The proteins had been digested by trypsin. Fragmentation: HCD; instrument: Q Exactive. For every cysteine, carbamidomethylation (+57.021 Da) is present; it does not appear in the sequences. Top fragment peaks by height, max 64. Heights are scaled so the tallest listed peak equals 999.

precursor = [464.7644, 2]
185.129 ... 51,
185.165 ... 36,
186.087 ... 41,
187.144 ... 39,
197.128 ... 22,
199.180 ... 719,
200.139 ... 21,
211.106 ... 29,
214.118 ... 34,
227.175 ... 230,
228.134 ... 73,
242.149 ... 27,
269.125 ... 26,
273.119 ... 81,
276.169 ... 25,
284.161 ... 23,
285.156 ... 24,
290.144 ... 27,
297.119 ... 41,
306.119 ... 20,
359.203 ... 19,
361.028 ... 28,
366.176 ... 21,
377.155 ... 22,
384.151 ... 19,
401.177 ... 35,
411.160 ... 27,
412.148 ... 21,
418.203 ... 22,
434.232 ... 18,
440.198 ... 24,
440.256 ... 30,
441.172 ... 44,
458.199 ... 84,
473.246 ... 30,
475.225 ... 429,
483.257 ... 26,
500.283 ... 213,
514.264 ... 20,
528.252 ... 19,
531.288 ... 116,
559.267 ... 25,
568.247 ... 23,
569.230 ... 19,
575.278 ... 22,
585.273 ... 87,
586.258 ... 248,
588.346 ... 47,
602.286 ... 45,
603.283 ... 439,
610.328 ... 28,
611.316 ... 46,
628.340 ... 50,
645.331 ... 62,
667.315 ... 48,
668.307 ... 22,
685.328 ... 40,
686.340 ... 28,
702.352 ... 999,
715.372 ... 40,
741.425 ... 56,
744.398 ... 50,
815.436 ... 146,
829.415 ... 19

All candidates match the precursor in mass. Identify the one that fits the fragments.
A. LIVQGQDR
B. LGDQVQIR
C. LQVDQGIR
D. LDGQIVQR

Candidate A: LIVQGQDR. Matching the b and y ions to the spectrum gives 7 for A, 1 for B, 2 for C and 1 for D.

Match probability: 0.99
Fragment assignments: 186.09 is QG internal; 199.18 is a2; 200.14 is VQ-CO internal; 227.18 is b2; 228.13 is VQ internal; 273.12 is y2-NH3; 285.16 is VQG internal; 290.14 is y2; 401.18 is y3-NH3; 418.20 is y3; 458.20 is y4-NH3; 475.23 is y4; 585.27 is y5-H2O; 586.26 is y5-NH3; 603.28 is y5; 685.33 is y6-NH3; 702.35 is y6; 815.44 is y7